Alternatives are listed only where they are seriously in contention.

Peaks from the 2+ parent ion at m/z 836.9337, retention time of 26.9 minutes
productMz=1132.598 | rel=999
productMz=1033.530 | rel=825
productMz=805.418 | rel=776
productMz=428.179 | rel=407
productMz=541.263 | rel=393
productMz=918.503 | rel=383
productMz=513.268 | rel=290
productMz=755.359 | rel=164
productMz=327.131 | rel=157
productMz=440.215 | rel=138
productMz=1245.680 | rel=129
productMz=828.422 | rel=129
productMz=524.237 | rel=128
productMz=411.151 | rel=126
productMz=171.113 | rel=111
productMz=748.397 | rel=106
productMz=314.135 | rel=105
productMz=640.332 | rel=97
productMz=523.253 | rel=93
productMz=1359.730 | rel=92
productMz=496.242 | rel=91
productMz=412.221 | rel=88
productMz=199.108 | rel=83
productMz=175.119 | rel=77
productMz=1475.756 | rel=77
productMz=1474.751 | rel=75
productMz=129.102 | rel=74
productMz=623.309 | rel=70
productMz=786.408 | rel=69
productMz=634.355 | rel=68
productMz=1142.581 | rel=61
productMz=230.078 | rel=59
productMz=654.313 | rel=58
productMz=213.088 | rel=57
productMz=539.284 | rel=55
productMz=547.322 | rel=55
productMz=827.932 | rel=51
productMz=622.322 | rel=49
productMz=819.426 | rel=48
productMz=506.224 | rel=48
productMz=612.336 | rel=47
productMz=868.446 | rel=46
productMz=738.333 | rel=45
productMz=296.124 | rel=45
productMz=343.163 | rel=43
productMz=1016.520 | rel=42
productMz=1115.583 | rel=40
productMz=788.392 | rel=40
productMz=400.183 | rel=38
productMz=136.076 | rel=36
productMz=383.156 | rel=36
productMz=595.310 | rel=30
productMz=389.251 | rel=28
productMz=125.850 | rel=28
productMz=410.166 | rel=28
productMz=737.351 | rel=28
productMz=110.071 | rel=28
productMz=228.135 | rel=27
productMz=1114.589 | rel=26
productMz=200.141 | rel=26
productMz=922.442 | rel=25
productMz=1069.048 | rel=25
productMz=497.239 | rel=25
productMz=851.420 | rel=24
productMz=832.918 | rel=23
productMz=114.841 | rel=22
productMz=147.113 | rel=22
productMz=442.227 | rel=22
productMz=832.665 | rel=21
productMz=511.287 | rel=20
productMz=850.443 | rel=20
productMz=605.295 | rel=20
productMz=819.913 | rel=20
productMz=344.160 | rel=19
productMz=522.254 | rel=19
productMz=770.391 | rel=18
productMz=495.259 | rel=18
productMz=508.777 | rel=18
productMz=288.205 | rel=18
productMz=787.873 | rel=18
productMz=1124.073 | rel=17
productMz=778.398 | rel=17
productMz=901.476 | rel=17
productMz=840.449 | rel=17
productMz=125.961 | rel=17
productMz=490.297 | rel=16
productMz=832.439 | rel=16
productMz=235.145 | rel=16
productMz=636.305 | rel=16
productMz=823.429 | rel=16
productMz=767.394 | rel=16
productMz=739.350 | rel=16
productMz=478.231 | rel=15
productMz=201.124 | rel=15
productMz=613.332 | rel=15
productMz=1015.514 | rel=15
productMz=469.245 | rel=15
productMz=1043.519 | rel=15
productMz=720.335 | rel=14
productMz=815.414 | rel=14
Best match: TPDNIVDIGNSGTTLR (99%)
PTMs: none; Theoretical neutral mass: 1671.8428 Da; Error: +6.0 ppm; Protein: 3-phosphoshikimate 1-carboxyvinyltransferase (aroA, Q6LXY8); Species: Methanococcus maripaludis; Order taken from the database: none
Matched peaks: y11 1132.598 | y10 1033.530 | y8 805.418 | b4 428.179 | b5 541.263 | y9 918.503 | a5 513.268 | b7 755.359 | internal-PDN 327.131 | internal-PDNI 440.215 | y12 1245.680 | p-NH3++ 828.422 | b5-NH3 524.237 | b4-NH3 411.151 | a2 171.113 | y7 748.397 | b3 314.135 | b6 640.332 | b5-H2O 523.253 | y13 1359.730 | b2 199.108 | y1 175.119 | y14 isotope 1475.756 | y14 1474.751 | b6-NH3 623.309 | y15++ 786.408 | y6 634.355 | internal-DN 230.078 | internal-PDNIVD 654.313 | internal-PD 213.088 | internal-PDNIV 539.284 | y5 547.322 | p-H2O++ 827.932 | b6-H2O 622.322 | a6 612.336 | b8 868.446 | b7-NH3 738.333 | b3-H2O 296.124 | internal-DNI 343.163 | y8-NH3 788.392 | a4 400.183 | y3 389.251 | b4-H2O 410.166 | b7-H2O 737.351 | internal-NI 228.135 | y11-H2O 1114.589 | internal-NI-CO 200.141 | b8-NH3 851.420 | internal-DNIV 442.227 | y2 288.205 | y9-NH3 901.476 | a8 840.449 | y4 490.297 | y10-H2O 1015.514

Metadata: Organisms in this study: Nitratidesulfovibrio vulgaris str. Hildenborough and Methanococcus maripaludis S2. Conditions of this sample: treatment: monoculture; material: whole cells; medium: CCMA medium, anaerobic, 37 °C; time: stationary phase. Cleavage enzyme: trypsin. Mass spectrometer: Orbitrap Exploris 480. Fragmentation method: HCD.